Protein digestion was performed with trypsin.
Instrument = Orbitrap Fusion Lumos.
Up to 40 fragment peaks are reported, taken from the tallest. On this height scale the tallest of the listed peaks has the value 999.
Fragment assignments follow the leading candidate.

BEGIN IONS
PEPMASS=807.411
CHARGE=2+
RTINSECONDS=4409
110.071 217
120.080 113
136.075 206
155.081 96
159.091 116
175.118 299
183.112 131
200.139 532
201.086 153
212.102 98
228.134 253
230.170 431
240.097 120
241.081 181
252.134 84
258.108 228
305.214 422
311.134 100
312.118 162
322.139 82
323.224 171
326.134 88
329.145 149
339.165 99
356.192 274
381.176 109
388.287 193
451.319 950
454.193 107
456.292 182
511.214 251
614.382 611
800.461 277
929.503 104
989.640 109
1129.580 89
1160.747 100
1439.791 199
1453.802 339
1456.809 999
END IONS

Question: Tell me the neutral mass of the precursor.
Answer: 1612.807 Da, obtained as 2 × (m/z − 1.00728).

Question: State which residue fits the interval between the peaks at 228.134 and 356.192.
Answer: It works out to 128.058, which fits glutamine (Q) (residue mass 128.059).

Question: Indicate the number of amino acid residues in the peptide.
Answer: Length: 10 residues.

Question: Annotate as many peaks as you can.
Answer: imm Y (136.075), imm W (159.091), a_2 (200.139), b_2 (228.134), tag ion (305.214), internal-QEA-18 (311.134), internal-QEA (329.145), b_3-17 (339.165), b_3 (356.192), y_1 (451.319), y_2 (614.382), y_3 (800.461), y_4 (929.503), y_6 (1129.580)

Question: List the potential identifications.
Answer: NLQEAEEWYK[TMTpro] - 0.99

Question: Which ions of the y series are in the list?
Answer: y1, y2, y3, y4 and y6.

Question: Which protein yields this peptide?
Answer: Vimentin (Vim, P20152), residues 283 to 292; the same sequence is also encoded elsewhere (other genes: 1).